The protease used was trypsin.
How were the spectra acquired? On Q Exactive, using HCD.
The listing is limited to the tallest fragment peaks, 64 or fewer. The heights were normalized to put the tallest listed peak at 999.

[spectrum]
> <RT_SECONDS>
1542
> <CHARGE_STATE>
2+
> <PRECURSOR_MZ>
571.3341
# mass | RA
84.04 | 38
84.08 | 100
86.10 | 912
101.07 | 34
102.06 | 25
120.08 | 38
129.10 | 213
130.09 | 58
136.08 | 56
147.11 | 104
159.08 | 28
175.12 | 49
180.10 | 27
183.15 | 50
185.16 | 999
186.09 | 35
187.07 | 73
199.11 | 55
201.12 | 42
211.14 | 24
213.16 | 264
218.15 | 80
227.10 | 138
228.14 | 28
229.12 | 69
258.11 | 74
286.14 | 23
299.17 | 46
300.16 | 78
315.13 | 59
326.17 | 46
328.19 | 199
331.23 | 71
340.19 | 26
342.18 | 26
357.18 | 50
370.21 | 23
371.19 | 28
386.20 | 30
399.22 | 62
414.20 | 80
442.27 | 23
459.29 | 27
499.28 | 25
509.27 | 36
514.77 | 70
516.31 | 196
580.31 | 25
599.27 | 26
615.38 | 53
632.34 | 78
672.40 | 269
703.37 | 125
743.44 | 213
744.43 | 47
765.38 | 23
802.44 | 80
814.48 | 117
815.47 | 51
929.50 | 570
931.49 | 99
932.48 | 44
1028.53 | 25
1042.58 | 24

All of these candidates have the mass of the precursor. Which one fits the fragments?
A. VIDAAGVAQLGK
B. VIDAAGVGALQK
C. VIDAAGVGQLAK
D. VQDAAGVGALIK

The answer is VIDAAGVGQLAK, option C.

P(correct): 0.99
Fragment assignments: {"Q-NH3 immonium": 84.04, "K-NH3 immonium": 84.08, "L/I immonium": 86.10, "Q immonium": 101.07, "y(1)-H2O": 129.10, "y(1)-NH3": 130.09, "y(1)": 147.11, "internal-DA-CO": 159.08, "a(2)": 185.16, "internal-GQ": 186.09, "internal-DA": 187.07, "y(2)-NH3": 201.12, "b(2)": 213.16, "y(2)": 218.15, "internal-AGV": 228.14, "internal-ID": 229.12, "internal-DAA": 258.11, "internal-GQL": 299.17, "internal-IDA": 300.16, "internal-DAAG": 315.13, "b(3)": 328.19, "y(3)": 331.23, "internal-GVGQ": 342.18, "internal-GQLA": 370.21, "internal-IDAA": 371.19, "b(4)": 399.22, "y(4)-NH3": 442.27, "y(4)": 459.29, "y(5)-NH3": 499.28, "b(6)-H2O": 509.27, "y(5)": 516.31, "y(6)": 615.38, "y(7)": 672.40, "y(8)": 743.44, "y(9)": 814.48, "y(10)": 929.50, "y(11)": 1042.58}